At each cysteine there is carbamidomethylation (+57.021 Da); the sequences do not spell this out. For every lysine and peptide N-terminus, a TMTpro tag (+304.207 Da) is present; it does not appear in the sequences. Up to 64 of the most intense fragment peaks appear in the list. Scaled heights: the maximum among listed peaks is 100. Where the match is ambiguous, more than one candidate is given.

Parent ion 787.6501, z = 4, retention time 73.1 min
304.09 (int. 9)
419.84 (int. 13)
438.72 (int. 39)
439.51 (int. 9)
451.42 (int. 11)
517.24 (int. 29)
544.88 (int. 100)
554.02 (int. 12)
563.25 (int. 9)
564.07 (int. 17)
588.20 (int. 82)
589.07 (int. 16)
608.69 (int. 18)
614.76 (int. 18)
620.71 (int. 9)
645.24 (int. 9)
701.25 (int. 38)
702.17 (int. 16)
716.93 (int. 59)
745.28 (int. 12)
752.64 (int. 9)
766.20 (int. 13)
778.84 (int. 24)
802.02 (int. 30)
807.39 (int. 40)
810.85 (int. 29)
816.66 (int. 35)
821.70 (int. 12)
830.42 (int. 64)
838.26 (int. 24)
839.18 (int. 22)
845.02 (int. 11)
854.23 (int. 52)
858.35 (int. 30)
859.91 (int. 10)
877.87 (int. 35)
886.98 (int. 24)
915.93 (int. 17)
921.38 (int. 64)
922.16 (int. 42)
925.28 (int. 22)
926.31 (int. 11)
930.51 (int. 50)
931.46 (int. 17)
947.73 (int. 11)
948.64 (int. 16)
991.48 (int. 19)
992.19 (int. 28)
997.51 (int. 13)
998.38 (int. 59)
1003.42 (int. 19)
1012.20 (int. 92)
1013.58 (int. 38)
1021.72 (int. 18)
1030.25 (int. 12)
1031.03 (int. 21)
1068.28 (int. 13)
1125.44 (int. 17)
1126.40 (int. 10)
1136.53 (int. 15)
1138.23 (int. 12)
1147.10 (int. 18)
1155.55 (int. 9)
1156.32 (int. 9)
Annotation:
mz,ion
304.09,y2+ +ER
517.24,y4+ +NV
588.20,y5+ +A
701.25,y6+ +I
838.26,y7+ +H
419.84,y7++
925.28,y8+ +S
1125.44,y10+ +LS
563.25,y10++
858.35,y16++
1030.25,y19++ +QTD
1136.53,y21++ +PD
438.72,b4++
544.88,b6++ +PD
608.69,b7++ +Q
716.93,b9++ +TD
802.02,b11++ +GL
886.98,b13++ +GL
930.51,b14++ +S
1068.28,b16++ +YL
1155.55,b18++ +SS
816.66,b19+++ +H
854.23,b20+++ +I
921.38,b14-H2O++
745.28,b10++ or y13++
830.42,b12++ or y15++
877.87,b21+++ or b13-H2O++
915.93,y17++ or b22+++
1012.20,y9+ or b15++
589.07,y5+ isotope
702.17,y6+ isotope
926.31,y8+ isotope
1126.40,y10+ isotope
Possible peptides:
  NWRDPDQTDGLGLSYLSSHIANVER | 99%
PTMs: only the fixed ones; Monoisotopic mass: 3146.5706 Da; Precursor error: +0.2 ppm; Intensity explained: 64%; Bond coverage: 15 of 24; Source protein: Gelsolin (GSN, P06396); Position in protein: 395-419; Organism: Homo sapiens

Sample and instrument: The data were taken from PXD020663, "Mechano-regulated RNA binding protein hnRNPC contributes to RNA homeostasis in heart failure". The sample analysed here came from Homo sapiens. Proteolysis: trypsin. The measurements used Orbitrap Fusion Lumos as the mass spectrometer and CID for fragmentation. MS2 resolution: low (0.5 m/z tolerance).